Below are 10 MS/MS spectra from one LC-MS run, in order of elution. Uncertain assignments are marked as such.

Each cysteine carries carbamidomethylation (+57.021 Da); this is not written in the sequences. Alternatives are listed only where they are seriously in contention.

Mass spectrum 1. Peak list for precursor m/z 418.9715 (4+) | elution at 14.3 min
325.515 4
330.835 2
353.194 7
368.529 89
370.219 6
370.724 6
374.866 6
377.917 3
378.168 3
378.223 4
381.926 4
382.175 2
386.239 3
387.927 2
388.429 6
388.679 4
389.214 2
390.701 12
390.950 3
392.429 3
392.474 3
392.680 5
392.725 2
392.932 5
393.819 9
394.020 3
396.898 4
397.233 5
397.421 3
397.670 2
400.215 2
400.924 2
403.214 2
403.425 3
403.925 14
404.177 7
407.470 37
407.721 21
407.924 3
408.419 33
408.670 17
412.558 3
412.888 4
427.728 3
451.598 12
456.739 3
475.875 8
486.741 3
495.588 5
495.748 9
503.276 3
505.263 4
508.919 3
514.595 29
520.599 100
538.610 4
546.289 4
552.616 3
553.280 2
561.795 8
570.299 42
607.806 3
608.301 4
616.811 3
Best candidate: RNVAEERAGRKCGGL
Estimated confidence: 90%
Also possible: none found
Molecular formula: C66H117N27O22S | Protein's organism: Chlamydomonas reinhardtii | Neutral mass: 1671.857 Da
Interpreted peaks:
325.515: y9(3+)
353.194: b3-NH3
368.529: y10(3+)
370.219: b3
495.588: b13(3+)
514.595: b14(3+)
561.795: b10-NH3(2+)
570.299: b5
607.806: y11-H2O(2+)
608.301: y11-NH3(2+)
616.811: y11(2+)

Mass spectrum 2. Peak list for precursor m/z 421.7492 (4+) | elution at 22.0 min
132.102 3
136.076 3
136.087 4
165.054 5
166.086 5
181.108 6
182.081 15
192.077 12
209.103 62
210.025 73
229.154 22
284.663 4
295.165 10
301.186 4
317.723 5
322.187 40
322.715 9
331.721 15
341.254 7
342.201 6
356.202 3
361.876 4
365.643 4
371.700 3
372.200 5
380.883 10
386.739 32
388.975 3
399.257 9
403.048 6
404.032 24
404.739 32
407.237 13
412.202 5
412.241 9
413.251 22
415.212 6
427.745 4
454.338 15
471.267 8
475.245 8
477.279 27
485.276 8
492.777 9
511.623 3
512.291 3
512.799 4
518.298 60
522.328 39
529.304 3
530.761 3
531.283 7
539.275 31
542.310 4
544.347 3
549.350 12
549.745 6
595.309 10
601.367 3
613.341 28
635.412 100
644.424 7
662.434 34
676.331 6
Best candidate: KSAGGKQVVEVGGQKVL
Estimated confidence: 85%
Also possible: none found
Molecular formula: C73H130N22O23 | Protein's organism: Chlamydomonas reinhardtii | Neutral mass: 1682.968 Da
Interpreted peaks:
132.102: y1
301.186: y6(2+)
341.254: y3-H2O
361.876: b11(3+)
380.883: b12(3+)
485.276: b15(3+)
492.777: b10(2+)
518.298: b16(3+)
529.304: b6
542.310: b11(2+)
544.347: y5
601.367: y6

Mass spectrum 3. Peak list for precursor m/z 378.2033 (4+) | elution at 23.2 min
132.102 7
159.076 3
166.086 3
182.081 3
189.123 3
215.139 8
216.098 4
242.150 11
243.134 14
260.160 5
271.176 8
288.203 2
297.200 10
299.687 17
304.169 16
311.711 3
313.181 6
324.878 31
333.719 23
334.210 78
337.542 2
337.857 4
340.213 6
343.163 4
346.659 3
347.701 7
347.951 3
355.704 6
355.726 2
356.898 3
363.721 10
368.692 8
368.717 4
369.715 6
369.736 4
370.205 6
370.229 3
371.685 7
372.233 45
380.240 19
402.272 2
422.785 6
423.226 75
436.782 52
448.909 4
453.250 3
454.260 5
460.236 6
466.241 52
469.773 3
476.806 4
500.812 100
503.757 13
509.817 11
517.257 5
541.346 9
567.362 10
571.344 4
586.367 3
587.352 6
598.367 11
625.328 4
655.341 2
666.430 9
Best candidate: LEARGGALPADRHF
Estimated confidence: 85%
Also possible: none found
Molecular formula: C66H104N22O19 | Protein's organism: Chlamydomonas reinhardtii | Neutral mass: 1508.784 Da
Interpreted peaks:
166.086: y1
215.139: a2
242.150: internal GAL
243.134: b2
371.685: y6(2+)
423.226: y12(3+)
448.909: b13(3+)
453.250: b4-NH3
466.241: y13(3+)
625.328: y12-H2O(2+)

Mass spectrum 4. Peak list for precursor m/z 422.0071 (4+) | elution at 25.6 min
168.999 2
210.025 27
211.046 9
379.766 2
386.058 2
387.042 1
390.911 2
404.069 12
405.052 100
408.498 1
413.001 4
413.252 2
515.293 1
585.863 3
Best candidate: RALSSPSLDIRKKTL
Estimated confidence: 60%
Also possible: none found
Neutral mass: 1683.999 Da
Interpreted peaks:
379.766: y6(2+)
390.911: y10(3+)
515.293: b5
585.863: y10(2+)

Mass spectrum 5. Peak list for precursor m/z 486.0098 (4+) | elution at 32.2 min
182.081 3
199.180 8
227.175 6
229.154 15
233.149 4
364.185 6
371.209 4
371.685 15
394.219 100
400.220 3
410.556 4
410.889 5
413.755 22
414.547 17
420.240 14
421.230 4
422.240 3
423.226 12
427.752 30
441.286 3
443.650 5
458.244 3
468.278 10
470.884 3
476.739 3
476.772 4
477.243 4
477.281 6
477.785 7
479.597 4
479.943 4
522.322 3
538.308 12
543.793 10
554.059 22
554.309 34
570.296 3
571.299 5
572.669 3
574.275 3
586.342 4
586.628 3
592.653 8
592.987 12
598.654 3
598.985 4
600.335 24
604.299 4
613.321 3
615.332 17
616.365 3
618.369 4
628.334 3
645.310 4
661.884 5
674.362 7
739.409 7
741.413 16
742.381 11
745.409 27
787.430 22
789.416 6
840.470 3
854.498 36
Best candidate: RQFLEARGGALPADRHF
Estimated confidence: 90%
Also possible: none found
Molecular formula: C86H133N29O23 | Protein's organism: Chlamydomonas reinhardtii | Neutral mass: 1940.010 Da
Interpreted peaks:
371.685: y6(2+)
423.226: y12(3+)
543.793: b10(2+)
574.275: y4
592.653: b16(3+)
592.987: b16(3+)+i
600.335: b11(2+)
645.310: y5
674.362: b5

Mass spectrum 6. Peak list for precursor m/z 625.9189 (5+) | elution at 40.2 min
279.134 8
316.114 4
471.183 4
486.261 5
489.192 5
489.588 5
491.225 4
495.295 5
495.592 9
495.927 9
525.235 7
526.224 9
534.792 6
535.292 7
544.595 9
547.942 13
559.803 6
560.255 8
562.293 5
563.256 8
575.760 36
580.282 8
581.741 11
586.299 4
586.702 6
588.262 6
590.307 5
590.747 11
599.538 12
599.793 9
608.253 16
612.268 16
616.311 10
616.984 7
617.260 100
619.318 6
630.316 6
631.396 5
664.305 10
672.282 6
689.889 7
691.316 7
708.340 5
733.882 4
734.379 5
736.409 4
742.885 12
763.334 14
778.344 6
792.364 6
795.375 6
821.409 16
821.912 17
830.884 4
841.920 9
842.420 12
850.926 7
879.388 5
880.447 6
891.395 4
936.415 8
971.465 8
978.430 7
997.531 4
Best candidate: ECRKAVGAKQAGVEPVADEHILLDDNKY
Estimated confidence: 60%
Also possible: none found
Neutral mass: 3124.558 Da
Interpreted peaks:
495.592: b14(3+)
495.927: b14(3+)+i
547.942: y14(3+)
630.316: y10(2+)
733.882: b14-H2O(2+)
734.379: b14-H2O(2+)+i
742.885: b14(2+)
821.409: y14(2+)
821.912: y14(2+)+i
880.447: y7

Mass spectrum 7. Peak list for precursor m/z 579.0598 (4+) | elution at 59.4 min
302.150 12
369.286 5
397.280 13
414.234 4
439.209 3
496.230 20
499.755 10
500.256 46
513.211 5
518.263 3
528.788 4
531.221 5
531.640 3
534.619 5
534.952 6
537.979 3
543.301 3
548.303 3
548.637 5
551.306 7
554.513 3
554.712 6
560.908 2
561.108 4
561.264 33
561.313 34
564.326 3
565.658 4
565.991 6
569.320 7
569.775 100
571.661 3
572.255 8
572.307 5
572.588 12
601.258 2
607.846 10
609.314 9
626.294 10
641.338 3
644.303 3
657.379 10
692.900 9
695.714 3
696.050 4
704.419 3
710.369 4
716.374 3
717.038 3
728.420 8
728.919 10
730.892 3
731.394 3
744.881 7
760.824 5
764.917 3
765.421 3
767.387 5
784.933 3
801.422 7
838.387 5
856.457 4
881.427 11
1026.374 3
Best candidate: NNDKEEKAAVIAASERARDIL
Estimated confidence: 90%
Also possible: none found
Molecular formula: C96H165N31O35 | Protein's organism: Chlamydomonas reinhardtii | Neutral mass: 2312.210 Da
Interpreted peaks:
551.306: y10(2+)
571.661: y16(3+)
601.258: b5
607.846: y11(2+)
657.379: y12(2+)
692.900: y13(2+)
695.714: y19(3+)
696.050: y19(3+)+i
728.420: y14(2+)
728.919: y14(2+)+i

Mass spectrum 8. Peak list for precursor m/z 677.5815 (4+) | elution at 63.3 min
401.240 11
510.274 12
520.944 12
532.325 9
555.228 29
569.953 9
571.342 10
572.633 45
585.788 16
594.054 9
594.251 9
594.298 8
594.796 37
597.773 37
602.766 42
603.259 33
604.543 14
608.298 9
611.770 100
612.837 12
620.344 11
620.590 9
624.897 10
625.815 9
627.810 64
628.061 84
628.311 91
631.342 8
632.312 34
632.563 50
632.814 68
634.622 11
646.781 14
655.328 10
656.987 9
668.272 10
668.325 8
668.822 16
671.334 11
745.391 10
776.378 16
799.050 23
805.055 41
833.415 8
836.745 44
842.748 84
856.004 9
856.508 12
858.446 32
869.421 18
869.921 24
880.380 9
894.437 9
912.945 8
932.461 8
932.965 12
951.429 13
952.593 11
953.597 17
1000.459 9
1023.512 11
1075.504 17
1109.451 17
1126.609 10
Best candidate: TRIHPDGSVVNLAEAM[+15.9949]DPKYDSLY
Estimated confidence: 80%
Also possible: none found
Neutral mass: 2706.297 Da
Interpreted peaks:
520.944: b15(3+)
569.953: b16(3+)
608.298: b17(3+)
745.391: b14(2+)
805.055: b22(3+)
842.748: b23(3+)
869.421: y23(3+)
1000.459: y8

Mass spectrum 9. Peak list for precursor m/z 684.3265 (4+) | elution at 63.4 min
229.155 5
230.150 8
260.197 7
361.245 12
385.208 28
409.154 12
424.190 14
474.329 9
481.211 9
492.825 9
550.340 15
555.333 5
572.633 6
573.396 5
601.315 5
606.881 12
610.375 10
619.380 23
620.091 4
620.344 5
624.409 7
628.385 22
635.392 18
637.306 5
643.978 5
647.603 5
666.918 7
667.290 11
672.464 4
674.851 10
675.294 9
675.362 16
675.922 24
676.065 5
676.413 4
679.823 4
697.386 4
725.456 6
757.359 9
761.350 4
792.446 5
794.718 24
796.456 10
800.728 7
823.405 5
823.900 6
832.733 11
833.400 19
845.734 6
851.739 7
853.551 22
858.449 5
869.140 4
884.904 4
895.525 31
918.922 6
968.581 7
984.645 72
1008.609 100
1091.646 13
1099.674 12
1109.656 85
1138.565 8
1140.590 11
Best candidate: AFVEM[+15.9949]ARKEDADAALSDERFINGY
Estimated confidence: 90%
Also possible: none found
Molecular formula: C118H180N32O41S | Protein's organism: Chlamydomonas reinhardtii | Neutral mass: 2733.277 Da
Interpreted peaks:
385.208: y6(2+)
679.823: parent-H2O(4+)
761.350: b14(2+)
794.718: b21(3+)
832.733: b22(3+)
851.739: b23(3+)
918.922: b17(2+)

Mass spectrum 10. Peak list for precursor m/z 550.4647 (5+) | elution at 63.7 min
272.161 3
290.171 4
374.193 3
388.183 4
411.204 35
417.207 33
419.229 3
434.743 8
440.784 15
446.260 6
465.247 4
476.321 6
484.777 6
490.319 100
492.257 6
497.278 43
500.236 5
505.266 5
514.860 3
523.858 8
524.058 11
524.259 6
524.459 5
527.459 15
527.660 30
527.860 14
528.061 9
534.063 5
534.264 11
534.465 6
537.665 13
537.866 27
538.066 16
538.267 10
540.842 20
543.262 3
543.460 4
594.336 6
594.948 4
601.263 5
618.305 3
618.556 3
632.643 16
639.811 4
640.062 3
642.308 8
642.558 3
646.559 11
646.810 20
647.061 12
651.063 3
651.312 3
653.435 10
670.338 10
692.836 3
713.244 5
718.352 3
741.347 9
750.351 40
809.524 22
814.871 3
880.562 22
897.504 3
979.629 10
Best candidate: DYRM[+15.9949]GTLIDRFDEHDGPVRGVHF
Estimated confidence: 90%
Also possible: none found
Molecular formula: C120H178N36O37S | Protein's organism: Chlamydomonas reinhardtii | Neutral mass: 2747.287 Da
Interpreted peaks:
374.193: y10(3+)
417.207: y11(3+)
434.743: y8(2+)
492.257: y9(2+)
527.459: y22(5+)
527.660: y22(5+)+i
527.860: y22(5+)+2i
528.061: y22(5+)+3i
537.665: parent-CH4SO(5+)
537.866: parent-CH4SO(5+)+i
538.066: parent-CH4SO(5+)+2i
538.267: parent-CH4SO(5+)+3i
594.948: y15(3+)
632.643: y16(3+)
670.338: y17(3+)
692.836: b11(2+)
741.347: b12-H2O(2+)
750.351: b12(2+)
814.871: b13(2+)

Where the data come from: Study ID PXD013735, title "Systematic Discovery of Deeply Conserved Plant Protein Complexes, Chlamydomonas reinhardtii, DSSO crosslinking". Derived from Chlamydomonas reinhardtii. Sample conditions: run type: fraction series; strain: UTEX 90; material: whole-cell native extract; treatment: DSSO crosslinking (0.5 mM, 1 hour); extract: size exclusion chromatography fraction of native extract; fraction: SEC fraction 13. The proteins had been digested by chymotrypsin. Instrument used: Orbitrap Fusion Lumos. Fragmentation used: CID.